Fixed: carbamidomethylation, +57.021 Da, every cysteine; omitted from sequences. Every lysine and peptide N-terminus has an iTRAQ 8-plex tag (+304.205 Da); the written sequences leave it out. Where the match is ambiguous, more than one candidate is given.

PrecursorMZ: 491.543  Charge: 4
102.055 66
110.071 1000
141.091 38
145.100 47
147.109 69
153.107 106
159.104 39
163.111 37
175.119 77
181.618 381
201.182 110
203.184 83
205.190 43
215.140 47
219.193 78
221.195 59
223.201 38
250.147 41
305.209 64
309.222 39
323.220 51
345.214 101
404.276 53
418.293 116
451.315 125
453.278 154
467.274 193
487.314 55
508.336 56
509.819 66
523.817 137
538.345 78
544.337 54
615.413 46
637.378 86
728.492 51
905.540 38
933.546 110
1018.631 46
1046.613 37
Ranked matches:
* IRDPFIHEISK [0.99]
Calculated mass: 1962.1512 Da
Intensity explained: 51%
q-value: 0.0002
Organism: Capra hircus
Precursor neutral mass: 1962.143 Da
Stretches of unproven order: R2-D3, P4-F5, H7-I9
Assigned peaks:
102.055	imm(E)
110.071	imm(H)
305.209	tag ion
345.214	b3^2
418.293	b1
451.315	y1
467.274	b5^2
523.817	b6^2
538.345	y2
905.540	a5
933.546	b5
1018.631	a6
1046.613	b6

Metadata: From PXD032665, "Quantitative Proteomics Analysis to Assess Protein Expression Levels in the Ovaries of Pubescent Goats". In terms of species, the sample is from Capra hircus. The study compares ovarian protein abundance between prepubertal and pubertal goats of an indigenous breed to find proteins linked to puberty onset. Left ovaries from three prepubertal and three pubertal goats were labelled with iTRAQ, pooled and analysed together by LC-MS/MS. Sample conditions: strain: Anhui white goat; material: ovary; itraq mix: prepubertal and pubertal ovaries. Protein cleavage by trypsin. The instrument used was Q Exactive HF.